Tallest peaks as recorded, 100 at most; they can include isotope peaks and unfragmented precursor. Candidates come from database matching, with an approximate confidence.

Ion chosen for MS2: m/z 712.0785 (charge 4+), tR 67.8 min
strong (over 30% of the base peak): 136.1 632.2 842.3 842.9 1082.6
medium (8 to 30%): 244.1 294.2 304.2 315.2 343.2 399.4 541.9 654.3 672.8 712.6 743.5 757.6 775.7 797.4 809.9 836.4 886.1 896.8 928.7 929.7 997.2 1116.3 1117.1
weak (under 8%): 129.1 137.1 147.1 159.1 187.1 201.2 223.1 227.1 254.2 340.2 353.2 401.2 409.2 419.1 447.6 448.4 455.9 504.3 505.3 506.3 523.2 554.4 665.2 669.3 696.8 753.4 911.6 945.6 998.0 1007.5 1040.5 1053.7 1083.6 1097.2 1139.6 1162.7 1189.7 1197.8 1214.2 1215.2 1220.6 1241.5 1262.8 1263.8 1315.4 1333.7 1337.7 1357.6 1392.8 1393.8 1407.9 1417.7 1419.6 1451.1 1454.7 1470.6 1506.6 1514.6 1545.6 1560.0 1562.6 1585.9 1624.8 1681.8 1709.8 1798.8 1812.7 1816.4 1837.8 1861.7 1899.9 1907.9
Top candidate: ASYPCMSLHGGIDQYDRDSIINDFK [confident, 99%]
Molecular formula: C123H185N33O41S2
Protein's organism: Mus musculus
Measured neutral mass: 2844.285 Da
Residues whose order the peaks leave open: A1-S2, M6-S7, G10-D13, Q14-D16, S19-I21
Interpreted peaks: 147.1 -> y1; 294.2 -> y2; 409.2 -> y3; 523.2 -> y4; 836.4 -> y7; 554.4 -> y9^2; 757.6 -> y12^2; 928.7 -> y16^2; 997.2 -> y17^2; 1053.7 -> y18^2; 1162.7 -> y20^2; 775.7 -> y20^3; 1214.2 -> y21^2; 809.9 -> y21^3; 1262.8 -> y22^2; 842.3 -> y22^3; 896.8 -> y23^3; 159.1 -> b2; 419.1 -> b4; 632.2 -> b17^3; 129.1 -> y1-18; 304.2 -> b3-18; 401.2 -> b4-18; 504.3 -> b5-18; 136.1 -> immonium Y

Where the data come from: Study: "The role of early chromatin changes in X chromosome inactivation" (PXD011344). Sample origin: Mus musculus. Sample conditions: strain: TX1072 female embryonic stem cell line or derived clone; material: embryonic stem cell nuclear extract; extract: anti-FLAG immunoprecipitation, on-bead digest. Proteins were cut into peptides with trypsin. Acquired on Orbitrap Fusion with HCD. Fragment m/z values are accurate only to about 0.5.